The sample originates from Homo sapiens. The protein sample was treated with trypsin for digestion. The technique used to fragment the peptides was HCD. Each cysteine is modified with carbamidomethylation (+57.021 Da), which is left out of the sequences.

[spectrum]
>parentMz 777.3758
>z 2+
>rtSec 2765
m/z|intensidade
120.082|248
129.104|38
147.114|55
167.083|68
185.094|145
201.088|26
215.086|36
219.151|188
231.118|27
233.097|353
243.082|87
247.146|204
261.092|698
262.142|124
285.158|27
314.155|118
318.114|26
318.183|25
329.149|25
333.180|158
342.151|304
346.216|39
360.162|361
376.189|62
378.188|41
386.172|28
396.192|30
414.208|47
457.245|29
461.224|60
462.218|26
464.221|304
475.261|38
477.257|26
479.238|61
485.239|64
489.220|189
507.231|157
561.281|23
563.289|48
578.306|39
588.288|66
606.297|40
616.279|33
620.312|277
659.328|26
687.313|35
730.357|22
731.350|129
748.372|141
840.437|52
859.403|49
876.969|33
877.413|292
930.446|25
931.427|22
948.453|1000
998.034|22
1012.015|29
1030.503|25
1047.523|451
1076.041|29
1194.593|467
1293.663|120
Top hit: EMVFVAEQGVMADK
Conf.: 0.99
PTMs: none
Mass error: +6.8 ppm
Share of listed intensity explained: 88%
From protein: SH3 domain-binding protein 5-like (SH3BP5L, Q7L8J4)
Observed mass: 1552.737 Da
Fragment matches: 147.114 is y1+; 262.142 is y2+; 333.180 is y3+; 464.221 is y4+; 563.289 is y5+; 620.312 is y6+; 748.372 is y7+; 877.413 is y8+; 948.453 is y9+; 1047.523 is y10+; 1194.593 is y11+; 1293.663 is y12+; 261.092 is b2+; 360.162 is b3+; 507.231 is b4+; 606.297 is b5+; 129.104 is y1-H2O+; 730.357 is y7-H2O+; 731.350 is y7-NH3+; 859.403 is y8-H2O+; 930.446 is y9-H2O+; 931.427 is y9-NH3+; 1030.503 is y10-NH3+; 243.082 is b2-H2O+; 342.151 is b3-H2O+; 489.220 is b4-H2O+; 588.288 is b5-H2O+; 659.328 is b6-H2O+; 233.097 is a2+; 479.238 is a4+; 578.306 is a5+; 201.088 is internal AE; 219.151 is internal VF-CO; 231.118 is internal MV; 247.146 is internal VF; 285.158 is internal QGV; 318.114 is internal MAD; 318.183 is internal FVA; 329.149 is internal AEQ; 346.216 is internal VFV; 378.188 is internal MVF; 386.172 is internal AEQG; 477.257 is internal MVFV; 120.082 is F immonium